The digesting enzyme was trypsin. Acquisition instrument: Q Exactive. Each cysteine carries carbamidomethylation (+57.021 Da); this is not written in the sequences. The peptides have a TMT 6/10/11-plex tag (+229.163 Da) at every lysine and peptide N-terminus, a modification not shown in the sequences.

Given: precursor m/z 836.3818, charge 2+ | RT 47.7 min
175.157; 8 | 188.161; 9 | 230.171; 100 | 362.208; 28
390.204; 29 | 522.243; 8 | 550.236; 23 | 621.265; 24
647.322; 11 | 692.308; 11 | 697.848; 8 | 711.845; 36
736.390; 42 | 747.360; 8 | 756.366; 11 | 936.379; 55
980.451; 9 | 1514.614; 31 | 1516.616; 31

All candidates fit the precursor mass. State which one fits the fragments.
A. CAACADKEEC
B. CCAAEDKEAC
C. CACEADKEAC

Option B: CCAAEDKEAC. How many b and y ions match? 4 for A, 10 for B and 7 for C.

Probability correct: 0.99
Peaks accounted for: 230.171: intact tag | 362.208: a1 | 390.204: b1 | 522.243: a2 | 550.236: b2 | 621.265: b3 | 647.322: b7^2+ | 692.308: b4 | 711.845: b8^2+ | 736.390: y4 | 747.360: b9^2+ | 936.379: b6 | 980.451: y6